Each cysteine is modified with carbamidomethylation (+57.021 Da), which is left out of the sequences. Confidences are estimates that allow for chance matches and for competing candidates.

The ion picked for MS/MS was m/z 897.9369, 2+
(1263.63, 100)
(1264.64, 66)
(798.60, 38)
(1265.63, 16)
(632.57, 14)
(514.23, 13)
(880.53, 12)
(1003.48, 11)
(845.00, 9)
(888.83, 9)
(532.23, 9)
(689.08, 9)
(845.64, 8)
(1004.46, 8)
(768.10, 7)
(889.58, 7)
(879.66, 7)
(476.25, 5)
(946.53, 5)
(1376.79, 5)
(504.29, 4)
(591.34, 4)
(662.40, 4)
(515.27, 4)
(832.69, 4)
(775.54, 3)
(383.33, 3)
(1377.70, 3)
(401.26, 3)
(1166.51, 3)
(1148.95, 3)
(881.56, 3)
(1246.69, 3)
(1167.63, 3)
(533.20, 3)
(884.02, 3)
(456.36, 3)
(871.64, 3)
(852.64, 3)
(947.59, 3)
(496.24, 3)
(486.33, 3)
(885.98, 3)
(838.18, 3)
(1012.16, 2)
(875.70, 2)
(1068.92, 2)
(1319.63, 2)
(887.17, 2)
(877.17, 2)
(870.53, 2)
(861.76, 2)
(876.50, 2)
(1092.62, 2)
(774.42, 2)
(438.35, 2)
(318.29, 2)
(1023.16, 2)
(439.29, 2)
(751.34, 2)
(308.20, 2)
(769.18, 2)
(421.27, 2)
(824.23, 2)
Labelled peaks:
ion	m/z
y(4)	476.25
y(5)	591.34
y(6)	662.40
y(7)	775.54
y(9)	946.53
y(11)	1166.51
y(12)	1263.63
y(12)²⁺	632.57
y(13)	1376.79
y(13)²⁺	689.08
y(15)²⁺	768.10
b(3)	318.29
b(5)	532.23
b(13)	1319.63
y(12)-NH3	1246.69
b(4)-H2O	401.26
b(5)-H2O	514.23
b(7)-H2O	774.42
a(5)	504.29
y(10) or b(10)-NH3	1003.48
precursor-H2O²⁺	888.83
b(5) 13C	533.20
y(9) 13C	947.59
y(12) 13C	1264.64
y(13) 13C	1377.70
Likeliest peptide: MEGTLPYGGNLADLTSR (99%)
PTMs: none
Formula: C76H123N21O27S
Calculated monoisotopic mass: 1793.8618 Da
Bonds covered: 10 of 16
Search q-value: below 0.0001
Precursor neutral mass: 1793.859 Da

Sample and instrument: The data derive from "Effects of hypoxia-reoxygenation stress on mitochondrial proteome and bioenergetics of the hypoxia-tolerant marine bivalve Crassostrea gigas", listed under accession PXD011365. This sample is of Magallana gigas origin. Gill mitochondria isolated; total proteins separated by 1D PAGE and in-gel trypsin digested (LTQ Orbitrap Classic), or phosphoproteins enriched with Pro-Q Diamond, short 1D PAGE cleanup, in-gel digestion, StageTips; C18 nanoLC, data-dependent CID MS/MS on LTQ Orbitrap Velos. Sample details: material: gill mitochondria; extract: phosphoprotein-enriched mitochondrial proteins. The digest was prepared with trypsin. The fragment scans are low resolution (about ±0.5 m/z).